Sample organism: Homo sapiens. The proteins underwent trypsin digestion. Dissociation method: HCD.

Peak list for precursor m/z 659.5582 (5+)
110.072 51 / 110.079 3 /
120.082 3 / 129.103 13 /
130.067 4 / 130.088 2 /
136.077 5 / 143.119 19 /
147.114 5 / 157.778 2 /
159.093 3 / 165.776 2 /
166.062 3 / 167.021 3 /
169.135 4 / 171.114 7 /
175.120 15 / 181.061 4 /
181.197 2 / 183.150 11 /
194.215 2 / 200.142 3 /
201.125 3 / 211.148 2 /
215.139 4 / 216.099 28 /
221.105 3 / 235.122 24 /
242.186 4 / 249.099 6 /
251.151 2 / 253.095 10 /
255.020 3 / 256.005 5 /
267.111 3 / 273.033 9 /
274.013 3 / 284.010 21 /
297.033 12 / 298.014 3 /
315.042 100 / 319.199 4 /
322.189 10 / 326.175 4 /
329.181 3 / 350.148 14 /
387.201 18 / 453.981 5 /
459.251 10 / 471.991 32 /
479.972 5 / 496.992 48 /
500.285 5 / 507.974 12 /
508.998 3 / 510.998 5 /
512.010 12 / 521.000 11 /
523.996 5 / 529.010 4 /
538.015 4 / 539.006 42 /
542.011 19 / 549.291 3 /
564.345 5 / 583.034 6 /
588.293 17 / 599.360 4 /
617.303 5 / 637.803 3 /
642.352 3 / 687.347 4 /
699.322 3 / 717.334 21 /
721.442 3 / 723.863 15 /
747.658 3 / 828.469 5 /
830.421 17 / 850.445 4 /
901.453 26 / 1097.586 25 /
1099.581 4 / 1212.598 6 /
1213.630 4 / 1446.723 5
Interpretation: SQLKVLSHNLYTVLHIPHDPVALEEHFR via the M+1 peak (90%)
Elemental formula: C151H234N42O41 | Bonds covered: 13 of 27 | From protein: Differentially expressed in FDCP 6 homolog (DEF6, Q9H4E7) | Protein's organism: Homo sapiens | Precursor neutral mass: 3292.755 Da (M+1 peak)
Fragment assignments: y1+ +R (175.120), y2+ +F (322.189), y3+ +H (459.251), y4+ +E (588.293), y5+ +E (717.334), y6+ +L (830.421), y7+ +A (901.453), y9+ +PV (1097.586), y9++ (549.291), y10+ +D (1212.598), y12+ +PH (1446.723), y12++ (723.863), b2+ +SQ (216.099), b3+ +L (329.181), b11++ (642.352), y5-H2O+ (699.322), internal PHD (350.148), internal PHDPVA (617.303), imm H (110.072), imm F (120.082), imm Y (136.077)